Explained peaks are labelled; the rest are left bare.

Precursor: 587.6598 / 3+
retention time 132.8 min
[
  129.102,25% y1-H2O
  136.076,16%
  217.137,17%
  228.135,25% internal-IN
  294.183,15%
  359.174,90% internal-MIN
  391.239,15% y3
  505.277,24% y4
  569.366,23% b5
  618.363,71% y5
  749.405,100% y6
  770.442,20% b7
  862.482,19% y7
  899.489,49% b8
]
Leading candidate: KLDVLSNELMINMLK (99%)
Formula: C77H137N19O23S2
Mass error: -0.0 ppm
Explained intensity: 91%
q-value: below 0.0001
Organism: Caenorhabditis elegans
Measured neutral mass: 1759.958 Da
Residues whose order the peaks leave open: K1-L5, S6-N7, M13-K15

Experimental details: Organism: Caenorhabditis elegans. The sample: material: whole animals, neuronal proteins labelled by TurboID; genotype: pan-neuronal pkc-1(A160E) gain of function; pan-neuronal TurboID; time: young adult; extract: streptavidin-enriched proteins, total peptides. Enzyme: trypsin. Instrument and fragmentation method: Q Exactive HF, HCD.